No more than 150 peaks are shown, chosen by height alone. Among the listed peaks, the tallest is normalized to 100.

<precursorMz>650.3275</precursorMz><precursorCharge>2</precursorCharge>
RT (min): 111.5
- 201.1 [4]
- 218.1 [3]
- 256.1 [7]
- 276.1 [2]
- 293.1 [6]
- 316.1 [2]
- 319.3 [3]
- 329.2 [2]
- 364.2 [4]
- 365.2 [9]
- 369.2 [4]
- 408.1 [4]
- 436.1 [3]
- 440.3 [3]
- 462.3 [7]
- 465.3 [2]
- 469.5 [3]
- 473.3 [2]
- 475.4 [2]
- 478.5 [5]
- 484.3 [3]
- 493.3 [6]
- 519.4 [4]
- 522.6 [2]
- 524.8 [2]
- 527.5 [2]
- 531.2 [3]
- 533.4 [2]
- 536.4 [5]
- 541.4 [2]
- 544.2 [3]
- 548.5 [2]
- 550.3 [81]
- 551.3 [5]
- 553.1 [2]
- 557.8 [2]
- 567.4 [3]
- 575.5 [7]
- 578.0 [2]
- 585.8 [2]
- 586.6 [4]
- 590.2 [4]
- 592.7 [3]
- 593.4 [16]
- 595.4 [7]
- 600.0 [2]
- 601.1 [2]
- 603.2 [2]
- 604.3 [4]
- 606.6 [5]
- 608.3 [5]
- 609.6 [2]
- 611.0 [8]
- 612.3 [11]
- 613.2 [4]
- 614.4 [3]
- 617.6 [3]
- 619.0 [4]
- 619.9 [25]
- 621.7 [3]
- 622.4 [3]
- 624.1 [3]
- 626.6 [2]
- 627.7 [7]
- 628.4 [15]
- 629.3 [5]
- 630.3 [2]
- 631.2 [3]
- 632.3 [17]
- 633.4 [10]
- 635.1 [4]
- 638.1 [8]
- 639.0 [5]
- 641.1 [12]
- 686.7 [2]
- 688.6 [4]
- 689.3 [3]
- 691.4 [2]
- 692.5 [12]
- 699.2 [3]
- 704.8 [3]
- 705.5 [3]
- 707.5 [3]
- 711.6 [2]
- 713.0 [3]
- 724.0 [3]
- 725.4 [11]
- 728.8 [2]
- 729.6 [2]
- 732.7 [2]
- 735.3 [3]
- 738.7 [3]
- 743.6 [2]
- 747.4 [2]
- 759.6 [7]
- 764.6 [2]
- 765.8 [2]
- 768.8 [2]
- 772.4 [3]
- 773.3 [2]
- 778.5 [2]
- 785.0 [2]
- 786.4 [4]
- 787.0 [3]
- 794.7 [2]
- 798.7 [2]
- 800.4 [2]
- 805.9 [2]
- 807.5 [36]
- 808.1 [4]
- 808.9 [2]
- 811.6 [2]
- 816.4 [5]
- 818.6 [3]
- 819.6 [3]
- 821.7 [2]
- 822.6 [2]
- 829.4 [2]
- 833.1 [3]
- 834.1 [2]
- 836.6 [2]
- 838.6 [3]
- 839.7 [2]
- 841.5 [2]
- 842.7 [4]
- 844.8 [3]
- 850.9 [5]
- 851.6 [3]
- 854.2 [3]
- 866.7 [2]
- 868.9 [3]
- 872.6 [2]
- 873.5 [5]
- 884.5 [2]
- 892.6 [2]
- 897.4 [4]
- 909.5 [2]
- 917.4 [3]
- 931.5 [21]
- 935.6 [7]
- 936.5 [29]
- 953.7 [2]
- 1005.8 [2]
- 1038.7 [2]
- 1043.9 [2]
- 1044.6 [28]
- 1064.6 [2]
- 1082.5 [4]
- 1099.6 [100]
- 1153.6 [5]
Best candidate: SIYEDVDIFAK (almost certain)
Mods: none
Chemical formula: C60H90N12O20
Explained intensity: 36%
Bond coverage: 7 of 10
Protein: Uncharacterized protein (NWMN_0518, A0A0H3K765)
Residues: 89-99
Organism: Staphylococcus aureus
Measured neutral mass: 1298.640 Da
Identified fragments:
365.2	y3
593.4	y5
692.5	y6
807.5	y7
936.5	y8
1099.6	y9
550.3	y9(2+)
364.2	b3
493.3	b4
608.3	b5
707.5	b6
935.6	b8
1153.6	b10
1064.6	b9-H2O

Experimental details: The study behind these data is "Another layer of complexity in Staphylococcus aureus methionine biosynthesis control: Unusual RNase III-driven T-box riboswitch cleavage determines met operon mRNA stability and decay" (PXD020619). Species: Staphylococcus aureus subsp. aureus str. Newman. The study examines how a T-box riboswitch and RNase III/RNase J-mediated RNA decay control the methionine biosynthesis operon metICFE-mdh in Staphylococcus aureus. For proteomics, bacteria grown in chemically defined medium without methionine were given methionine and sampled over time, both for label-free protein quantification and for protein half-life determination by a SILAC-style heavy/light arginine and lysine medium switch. Proteins were subjected to digestion with trypsin. The experiment used CID for fragmentation. MS2 resolution: low (0.5 m/z tolerance).